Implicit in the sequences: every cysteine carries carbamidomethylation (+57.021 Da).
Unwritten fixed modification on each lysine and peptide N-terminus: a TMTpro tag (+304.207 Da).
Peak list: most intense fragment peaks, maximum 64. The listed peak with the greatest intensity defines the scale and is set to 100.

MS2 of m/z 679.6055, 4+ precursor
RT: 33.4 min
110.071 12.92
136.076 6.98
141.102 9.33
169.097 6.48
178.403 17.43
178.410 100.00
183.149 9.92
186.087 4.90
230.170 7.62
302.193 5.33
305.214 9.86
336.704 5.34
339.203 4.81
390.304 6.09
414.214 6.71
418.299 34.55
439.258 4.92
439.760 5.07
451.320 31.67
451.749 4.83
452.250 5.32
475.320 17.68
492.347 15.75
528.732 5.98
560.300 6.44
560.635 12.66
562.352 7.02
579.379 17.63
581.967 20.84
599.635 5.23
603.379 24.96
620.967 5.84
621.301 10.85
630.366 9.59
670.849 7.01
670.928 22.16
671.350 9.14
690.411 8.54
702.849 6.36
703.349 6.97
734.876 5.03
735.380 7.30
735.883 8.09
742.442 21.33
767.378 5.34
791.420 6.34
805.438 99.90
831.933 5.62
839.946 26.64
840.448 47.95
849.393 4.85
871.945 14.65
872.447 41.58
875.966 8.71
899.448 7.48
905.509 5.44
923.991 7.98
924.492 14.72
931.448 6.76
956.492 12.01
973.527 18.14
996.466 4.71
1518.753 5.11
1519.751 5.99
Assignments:
mz,ion
451.320,y1+
579.379,y2+
742.442,y3+
702.849,y8++
871.945,y11++
418.299,b1+
475.320,b2+
603.379,b3+
690.411,b4+
805.438,b5+
973.527,b7+
562.352,y2-NH3+
670.849,y8-CH4SO++
839.946,y11-CH4SO++
956.492,b7-NH3+
390.304,a1+
339.203,int PLQ
110.071,imm. H
136.076,imm. Y
305.214,intact tag
671.350,y8-CH4SO++ isotope
703.349,y8++ isotope
840.448,y11-CH4SO++ isotope
Sequence: LGQSDPAPLQHQM(+15.99)DIYQK plus a sodium ion in place of a proton (+21.982 Da), site not determined
Match confidence: 90%
Protein: Transketolase (TKT, P29401)
Residues: 187-204
Measured neutral mass: 2714.393 Da

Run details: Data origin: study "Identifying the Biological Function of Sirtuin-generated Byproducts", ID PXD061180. Sample source (organism): Homo sapiens. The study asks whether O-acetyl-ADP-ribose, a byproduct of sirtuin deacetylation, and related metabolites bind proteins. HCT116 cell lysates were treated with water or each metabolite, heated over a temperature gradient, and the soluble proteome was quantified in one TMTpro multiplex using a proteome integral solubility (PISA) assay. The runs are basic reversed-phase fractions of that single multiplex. Experimental condition: strain: HCT116; material: cell lysate; extract: soluble fraction after 48-58 °C heat gradient; multiplexed treatments: water control, O-acetyl-ADP-ribose, ADP-ribose, nicotinamide, NAD, AMP (1 mM each). The digestion used trypsin. Note that the data were acquired on Orbitrap Fusion Lumos with HCD fragmentation.